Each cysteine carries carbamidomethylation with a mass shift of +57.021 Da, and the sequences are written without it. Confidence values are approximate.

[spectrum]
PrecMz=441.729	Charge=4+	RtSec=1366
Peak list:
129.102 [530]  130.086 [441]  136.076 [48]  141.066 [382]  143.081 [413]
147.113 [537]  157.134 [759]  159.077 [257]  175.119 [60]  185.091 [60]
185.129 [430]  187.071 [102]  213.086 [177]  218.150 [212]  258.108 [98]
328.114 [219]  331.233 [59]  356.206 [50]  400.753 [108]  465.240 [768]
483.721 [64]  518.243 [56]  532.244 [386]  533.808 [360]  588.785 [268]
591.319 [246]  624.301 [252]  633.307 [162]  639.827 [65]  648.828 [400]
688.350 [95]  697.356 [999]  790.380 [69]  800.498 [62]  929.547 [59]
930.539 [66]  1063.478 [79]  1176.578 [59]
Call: LAADPDDHEARLELAK, 99%
Modifications: none
Calculated monoisotopic mass: 1762.8850 Da
Bonds covered: 10 of 15
Source protein: Thioredoxin (CCNA_00109, A0A0H3C5Z7)
Residues: 223-238
Peak identities: {"y1+": 147.11, "y2+": 218.15, "y3+": 331.23, "y7+": 800.50, "y7++": 400.75, "y8+": 929.55, "y9++": 533.81, "y9+++": 356.21, "y10++": 591.32, "y11++": 648.83, "y12++": 697.36, "y12+++": 465.24, "y14++": 790.38, "b2+": 185.13, "y1-H2O+": 129.10, "y1-NH3+": 130.09, "y11-H2O++": 639.83, "y12-H2O++": 688.35, "a2+": 157.13, "internal AA": 143.08, "internal AD-CO": 159.08, "internal DP-CO": 185.09, "internal AD": 187.07, "internal DP": 213.09, "internal AAD": 258.11, "internal DPD": 328.11}

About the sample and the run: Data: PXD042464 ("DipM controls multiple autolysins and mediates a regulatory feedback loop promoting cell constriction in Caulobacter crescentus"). The sample derives from Caulobacter vibrioides. The sample: strain: NA1000 derivative; material: cells; extract: anti-FLAG co-immunoprecipitation after formaldehyde crosslinking. The proteins were cleaved with trypsin. Spectra were acquired by HCD fragmentation; the instrument was Q Exactive Plus.